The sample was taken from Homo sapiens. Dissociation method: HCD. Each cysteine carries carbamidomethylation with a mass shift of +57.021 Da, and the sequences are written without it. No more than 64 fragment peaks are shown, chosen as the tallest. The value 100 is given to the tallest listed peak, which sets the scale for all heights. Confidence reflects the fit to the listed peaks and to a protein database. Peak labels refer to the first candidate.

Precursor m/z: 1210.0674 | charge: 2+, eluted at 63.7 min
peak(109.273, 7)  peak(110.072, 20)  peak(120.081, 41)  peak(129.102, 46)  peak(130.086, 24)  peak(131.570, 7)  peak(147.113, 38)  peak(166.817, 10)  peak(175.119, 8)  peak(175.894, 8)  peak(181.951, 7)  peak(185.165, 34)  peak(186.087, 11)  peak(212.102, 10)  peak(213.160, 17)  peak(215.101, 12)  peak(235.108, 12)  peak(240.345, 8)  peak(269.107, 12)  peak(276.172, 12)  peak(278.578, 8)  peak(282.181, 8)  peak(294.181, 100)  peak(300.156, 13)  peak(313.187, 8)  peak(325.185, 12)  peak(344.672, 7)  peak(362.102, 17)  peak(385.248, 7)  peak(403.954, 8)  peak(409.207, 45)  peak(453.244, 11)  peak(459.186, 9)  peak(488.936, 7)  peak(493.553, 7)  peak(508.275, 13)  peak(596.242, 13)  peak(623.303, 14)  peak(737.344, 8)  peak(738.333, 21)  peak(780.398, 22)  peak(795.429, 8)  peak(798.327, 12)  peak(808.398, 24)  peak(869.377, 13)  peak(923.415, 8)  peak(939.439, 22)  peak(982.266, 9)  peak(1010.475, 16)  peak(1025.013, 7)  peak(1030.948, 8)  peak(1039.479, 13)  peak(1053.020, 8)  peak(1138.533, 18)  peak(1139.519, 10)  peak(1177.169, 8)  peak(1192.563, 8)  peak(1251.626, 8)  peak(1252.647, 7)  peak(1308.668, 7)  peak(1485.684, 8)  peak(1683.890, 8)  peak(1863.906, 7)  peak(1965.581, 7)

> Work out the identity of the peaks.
{"y1 +K": 147.113, "y2 +F": 294.181, "y3 +D": 409.207, "y4 +V": 508.275, "y5 +D": 623.303, "y6 +D": 738.333, "y7 +M": 869.377, "y9 +GL": 1039.479, "b2 +VL": 213.160, "b8": 808.398, "b9 +M": 939.439, "b10 +A": 1010.475, "b11 +Q": 1138.533, "b12 +I": 1251.626, "y1-H2O": 129.102, "y1-NH3": 130.086, "y2-H2O": 276.172, "y16-H2O++": 923.415, "b3-H2O": 282.181, "a2": 185.165, "a8": 780.398, "int(AN)": 186.087, "int(DV)": 215.101, "int(HM)": 269.107, "int(IEG)": 300.156, "int(AQI)": 313.187, "int(MDD)": 362.102, "immonium H": 110.072, "immonium F": 120.081}

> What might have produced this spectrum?
VLSANADHMAQIEGLMDDVDFK - very high

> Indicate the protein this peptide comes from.
Hypoxia up-regulated protein 1 (HYOU1, Q9Y4L1), residues 319 to 340.